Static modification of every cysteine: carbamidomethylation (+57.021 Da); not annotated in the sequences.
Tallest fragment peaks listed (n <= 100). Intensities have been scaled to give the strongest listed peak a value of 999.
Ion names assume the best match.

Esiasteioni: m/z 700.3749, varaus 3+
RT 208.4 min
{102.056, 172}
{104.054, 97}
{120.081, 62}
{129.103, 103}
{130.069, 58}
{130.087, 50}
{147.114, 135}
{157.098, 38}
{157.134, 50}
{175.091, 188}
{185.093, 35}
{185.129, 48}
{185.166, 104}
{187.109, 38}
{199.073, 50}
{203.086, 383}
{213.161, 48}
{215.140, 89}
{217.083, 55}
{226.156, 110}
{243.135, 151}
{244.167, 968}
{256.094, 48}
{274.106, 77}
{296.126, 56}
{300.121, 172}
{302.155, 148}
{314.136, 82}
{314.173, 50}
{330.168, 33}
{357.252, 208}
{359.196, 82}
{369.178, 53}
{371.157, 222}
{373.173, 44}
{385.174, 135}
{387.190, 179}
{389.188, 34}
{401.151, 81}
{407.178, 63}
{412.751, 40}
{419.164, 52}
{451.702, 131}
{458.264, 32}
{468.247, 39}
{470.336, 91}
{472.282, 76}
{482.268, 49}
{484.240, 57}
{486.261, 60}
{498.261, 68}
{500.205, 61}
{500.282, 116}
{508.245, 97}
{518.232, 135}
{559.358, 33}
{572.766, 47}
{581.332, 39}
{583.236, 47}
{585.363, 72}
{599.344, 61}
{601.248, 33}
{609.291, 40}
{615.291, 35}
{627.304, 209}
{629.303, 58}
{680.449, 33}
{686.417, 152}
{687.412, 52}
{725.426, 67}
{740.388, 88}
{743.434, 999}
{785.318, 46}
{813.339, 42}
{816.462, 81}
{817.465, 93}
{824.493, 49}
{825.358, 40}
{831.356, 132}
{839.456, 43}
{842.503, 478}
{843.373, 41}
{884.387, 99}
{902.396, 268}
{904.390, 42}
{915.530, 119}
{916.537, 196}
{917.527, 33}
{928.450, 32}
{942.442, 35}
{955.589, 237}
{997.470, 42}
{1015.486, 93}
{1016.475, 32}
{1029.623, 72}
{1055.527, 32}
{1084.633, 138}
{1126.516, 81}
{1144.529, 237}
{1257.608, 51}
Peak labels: y1 +K at 147.114, y2 +P at 244.167, y3 +L at 357.252, y4 +I at 470.336, y5 +D at 585.363, y6 +T at 686.417, y7 +G at 743.434, y8 +V at 842.503, y9 +L at 955.589, y10 +E at 1084.633, b2 +MA at 203.086, b3 +V at 302.155, b4 +S at 389.188, b5 +E at 518.232, b6 +P at 615.291, b8 +SE at 831.356, b9 +A at 902.396, b10 +L at 1015.486, b11 +E at 1144.529, b12 +L at 1257.608, y1-H2O at 129.103, y1-NH3 at 130.087, y2-H2O at 226.156, y7-H2O at 725.426, y8-H2O at 824.493, y8-H2O²⁺ at 412.751, b9-H2O at 884.387, b10-H2O at 997.470, b11-H2O at 1126.516, a2 at 175.091, VG internal at 157.098, AL-CO internal at 157.134, PS internal at 185.093, AL internal at 185.129, LV-CO internal at 185.166, VS internal at 187.109, SE-H2O internal at 199.073, LV internal at 213.161, LE-CO internal at 215.140, SE internal at 217.083, LE internal at 243.135, GTD-H2O internal at 256.094, GTD internal at 274.106, SEP-H2O internal at 296.126, SEP internal at 314.136, EAL internal at 314.173, TDI internal at 330.168, VGTD internal at 373.173, PSEA internal at 385.174, AVSE internal at 387.190, PSEAL internal at 498.261, PSEALE internal at 627.304, immonium E at 102.056, immonium M at 104.054
Candidate: MAVSEPSEALELVGTDILPK - 99%
Theoretical neutral mass: 2098.0868 Da | Mass error: +7.7 ppm | Intensity explained: 72% | Backbone bonds with an ion: 17 of 19 | Order not fixed by the main ion series: M1-A2, S7-E8

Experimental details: Taxonomy: Homo sapiens. Conditions of this sample: method: Q Exactive, LC-MS/MS. Fragmentation was done with HCD.